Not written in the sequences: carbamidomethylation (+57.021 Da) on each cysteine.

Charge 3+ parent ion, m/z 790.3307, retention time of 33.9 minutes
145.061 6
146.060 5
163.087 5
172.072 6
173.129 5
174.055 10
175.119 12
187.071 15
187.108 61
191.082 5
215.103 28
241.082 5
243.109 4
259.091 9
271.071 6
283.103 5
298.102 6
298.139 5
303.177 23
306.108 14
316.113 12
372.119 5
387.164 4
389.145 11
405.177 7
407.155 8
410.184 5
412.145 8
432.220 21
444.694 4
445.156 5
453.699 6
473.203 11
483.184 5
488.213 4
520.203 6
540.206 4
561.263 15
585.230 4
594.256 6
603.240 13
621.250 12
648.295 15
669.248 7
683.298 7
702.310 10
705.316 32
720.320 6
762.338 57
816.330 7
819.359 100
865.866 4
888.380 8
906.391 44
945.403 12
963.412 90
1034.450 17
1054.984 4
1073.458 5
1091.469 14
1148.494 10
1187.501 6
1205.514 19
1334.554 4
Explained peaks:
145.061,int. GS
172.072,int. GGG
175.119,y1
187.071,int. GE
187.108,a2
215.103,b2
241.082,int. EE-H2O
243.109,int. GGGA
259.091,int. EE
298.102,int. GEE-H2O
303.177,y3
306.108,int. W[Trp->Kynurenin]D
316.113,int. GEE
387.164,b3-H2O
389.145,int. W[Trp->Kynurenin]DT-H2O
405.177,b3
407.155,int. W[Trp->Kynurenin]DT
410.184,y9++
432.220,y4
444.694,y10-H2O++
445.156,int. GEEE
453.699,y10++
473.203,y11-H2O++
520.203,b4
561.263,y5
594.256,y15-H2O++
603.240,b5-H2O
621.250,b5
648.295,y6
702.310,b6-H2O
705.316,y7
720.320,b6
762.338,y8
816.330,y19-H2O++
819.359,y9
865.866,y20-H2O++
888.380,b8-H2O
906.391,b8
945.403,y11-H2O
963.412,y11
1034.450,y12
1073.458,y13-H2O
1091.469,y13
1148.494,y14
1187.501,y15-H2O
1205.514,y15
1334.554,y16
Putative IDs:
#1 DVW[Trp->Kynurenin]DTVGEEEGGGAGSGGGSEEGAR (confidence 90%)
Error: +0.7 ppm; Organism: Homo sapiens; Observed mass: 2367.970 Da; Order not fixed by the main ion series: D1-V2, G7-E8, G23-A24

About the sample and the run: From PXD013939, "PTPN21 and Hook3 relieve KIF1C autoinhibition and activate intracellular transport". Sample from Homo sapiens. Experimental condition: material: purified recombinant KIF1C-GFP; treatment: none (KIF1C alone); salt: 500 mM NaCl. Enzyme used for proteolysis: trypsin. Source instrument: Orbitrap Fusion.